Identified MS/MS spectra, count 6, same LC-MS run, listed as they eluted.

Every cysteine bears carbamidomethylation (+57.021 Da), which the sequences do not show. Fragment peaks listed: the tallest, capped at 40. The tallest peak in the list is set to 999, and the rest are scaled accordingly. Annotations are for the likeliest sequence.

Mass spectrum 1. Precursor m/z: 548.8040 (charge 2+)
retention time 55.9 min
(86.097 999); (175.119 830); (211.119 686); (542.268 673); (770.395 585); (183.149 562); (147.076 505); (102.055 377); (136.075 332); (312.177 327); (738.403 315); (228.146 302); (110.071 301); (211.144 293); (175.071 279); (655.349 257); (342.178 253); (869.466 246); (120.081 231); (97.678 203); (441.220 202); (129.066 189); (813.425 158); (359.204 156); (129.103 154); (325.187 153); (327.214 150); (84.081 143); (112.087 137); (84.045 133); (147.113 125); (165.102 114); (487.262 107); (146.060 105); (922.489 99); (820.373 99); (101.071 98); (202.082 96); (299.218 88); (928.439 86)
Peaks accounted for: Imm-Q-NH3 (84.05) | Imm-Q (101.07) | Imm-R-NH3 (112.09) | y_1+ (175.12) | b_2-NH3+ (211.12) | b_2+ (228.15) | a_3+ (299.22) | b_3+ (327.21) | y_3-NH3+ (342.18) | y_3+ (359.20) | y_4+ (487.26) | b_6+ (738.40) | y_6+ (770.40) | y_7+ (869.47) | b_8+ (922.49)
Match: ARVPWQPSR (0.99)
Molecular formula: C49H77N17O12; Calculated monoisotopic mass: 1095.5938 Da; Bonds covered: 5 of 8; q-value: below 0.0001
Likely co-fragmented peptide: SSPLNSEDGTITEHR [z=3] - b_2+ (175.07) | y_2+ (312.18) | y_3+ (441.22) | y_4+ (542.27) | y_5+ (655.35) | y_7+ (813.43)

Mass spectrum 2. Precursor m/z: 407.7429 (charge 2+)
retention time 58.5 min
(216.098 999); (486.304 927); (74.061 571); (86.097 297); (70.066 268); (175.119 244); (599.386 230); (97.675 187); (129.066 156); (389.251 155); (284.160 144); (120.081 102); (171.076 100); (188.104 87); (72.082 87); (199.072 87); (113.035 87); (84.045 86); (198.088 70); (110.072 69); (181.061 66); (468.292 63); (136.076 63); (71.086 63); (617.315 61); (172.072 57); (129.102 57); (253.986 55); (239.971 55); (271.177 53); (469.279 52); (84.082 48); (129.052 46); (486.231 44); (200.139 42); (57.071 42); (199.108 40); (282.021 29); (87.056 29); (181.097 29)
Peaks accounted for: Imm-P (70.07) | a_1+ (74.06) | Imm-L/I (86.10) | Imm-N (87.06) | y_1+ (175.12) | int PT-H2O (181.10) | a_2+ (188.10) | b_2-H2O+ (198.09) | b_2-NH3+ (199.07) | int PT (199.11) | b_2+ (216.10) | y_2-NH3+ (271.18) | y_3+ (389.25) | y_4-H2O+ (468.29) | y_4-NH3+ (469.28) | y_4+ (486.30) | y_5+ (599.39)
Match: TNLPTIR (0.99)
Molecular formula: C35H63N11O11; Calculated monoisotopic mass: 813.4709 Da; Bonds covered: 4 of 6; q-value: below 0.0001

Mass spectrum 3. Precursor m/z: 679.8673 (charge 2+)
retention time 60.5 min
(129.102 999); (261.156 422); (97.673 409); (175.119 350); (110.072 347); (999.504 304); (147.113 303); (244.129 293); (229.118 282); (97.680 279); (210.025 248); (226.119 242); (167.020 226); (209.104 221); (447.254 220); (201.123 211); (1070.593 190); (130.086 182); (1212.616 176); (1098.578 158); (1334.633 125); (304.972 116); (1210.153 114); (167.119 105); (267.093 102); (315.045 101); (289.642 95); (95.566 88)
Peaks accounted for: y_1-H2O+ (129.10) | y_1-NH3+ (130.09) | y_1+ (147.11) | a_2+ (201.12) | b_2+ (229.12) | y_2-NH3+ (244.13) | y_2+ (261.16) | y_4+ (447.25) | b_9+ (999.50) | b_10+ (1098.58) | b_11+ (1212.62)
Match: DIERGEVISVNK (0.90)
Molecular formula: C57H99N17O21; Calculated monoisotopic mass: 1357.7201 Da; Bonds covered: 5 of 11; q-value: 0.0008

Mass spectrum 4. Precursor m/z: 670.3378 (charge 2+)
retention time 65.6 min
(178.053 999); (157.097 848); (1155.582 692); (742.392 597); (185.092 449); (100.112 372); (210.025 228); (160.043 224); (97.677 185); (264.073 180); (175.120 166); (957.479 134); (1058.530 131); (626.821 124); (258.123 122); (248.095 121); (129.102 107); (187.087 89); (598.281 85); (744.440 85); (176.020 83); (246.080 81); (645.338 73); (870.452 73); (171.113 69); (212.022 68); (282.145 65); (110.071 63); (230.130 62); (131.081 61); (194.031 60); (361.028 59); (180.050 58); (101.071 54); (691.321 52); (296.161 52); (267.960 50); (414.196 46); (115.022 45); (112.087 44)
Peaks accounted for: Imm-Q (101.07) | Imm-R-NH3 (112.09) | a_2+ (157.10) | y_1+ (175.12) | b_2+ (185.09) | b_3+ (282.15) | int PPT (296.16) | int PTSQ (414.20) | b_6+ (598.28) | y_11++ (626.82) | y_5+ (645.34) | y_6+ (742.39) | y_7+ (870.45) | y_8+ (957.48) | y_9+ (1058.53) | y_10+ (1155.58)
Match: SPPTSQPPMLER (0.99)
Molecular formula: C57H94N16O19S; Calculated monoisotopic mass: 1338.6602 Da; Bonds covered: 8 of 11; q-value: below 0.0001

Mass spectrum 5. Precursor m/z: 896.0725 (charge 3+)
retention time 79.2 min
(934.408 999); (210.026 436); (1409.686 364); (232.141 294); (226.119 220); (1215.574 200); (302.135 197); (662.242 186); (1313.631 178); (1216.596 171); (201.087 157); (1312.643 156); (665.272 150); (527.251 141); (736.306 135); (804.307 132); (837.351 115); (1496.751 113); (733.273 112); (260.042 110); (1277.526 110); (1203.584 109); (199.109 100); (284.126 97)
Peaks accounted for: int PT (199.11) | int AE (201.09) | b_3-H2O+ (226.12) | y_2+ (232.14) | int TAE-H2O (284.13) | int TAE (302.14) | b_6-H2O+ (527.25) | y_6+ (665.27) | y_7+ (736.31) | y_8+ (837.35) | y_9+ (934.41) | y_12+ (1215.57) | b_13+ (1277.53) | y_13+ (1312.64) | y_14+ (1409.69)
Match: ATAETAAGGYCHSPPPALPTATGCDGR (0.90)
Molecular formula: C111H172N34O40S2; Calculated monoisotopic mass: 2685.1911 Da; Bonds covered: 8 of 26; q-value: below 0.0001

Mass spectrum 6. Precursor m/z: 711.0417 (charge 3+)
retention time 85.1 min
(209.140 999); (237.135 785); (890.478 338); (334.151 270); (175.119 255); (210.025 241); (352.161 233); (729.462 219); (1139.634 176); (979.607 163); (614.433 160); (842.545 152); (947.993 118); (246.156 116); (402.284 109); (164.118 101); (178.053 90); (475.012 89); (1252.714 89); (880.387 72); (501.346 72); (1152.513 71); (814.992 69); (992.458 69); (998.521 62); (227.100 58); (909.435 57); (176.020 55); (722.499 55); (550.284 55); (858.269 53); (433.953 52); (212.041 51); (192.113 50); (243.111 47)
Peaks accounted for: y_1+ (175.12) | a_2+ (209.14) | b_2+ (237.14) | b_3-H2O+ (334.15) | b_3+ (352.16) | y_3+ (402.28) | y_4+ (501.35) | y_5+ (614.43) | y_6+ (729.46) | y_7+ (842.55) | y_15++ (890.48) | y_16++ (947.99) | y_8+ (979.61) | y_9+ (1139.63) | b_10+ (1152.51) | y_10+ (1252.71)
Match: HVDPSTNQLCHLDIVKVR (0.99)
Molecular formula: C91H151N29O28S; Calculated monoisotopic mass: 2130.1004 Da; Bonds covered: 11 of 17; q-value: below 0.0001

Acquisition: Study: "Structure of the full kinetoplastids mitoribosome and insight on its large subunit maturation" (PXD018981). Species listed for the study: Leishmania tarentolae and Trypanosoma cruzi cruzi. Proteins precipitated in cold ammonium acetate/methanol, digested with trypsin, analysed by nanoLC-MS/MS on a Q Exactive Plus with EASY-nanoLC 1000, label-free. Digestion enzyme: trypsin. How were the ions fragmented? By HCD.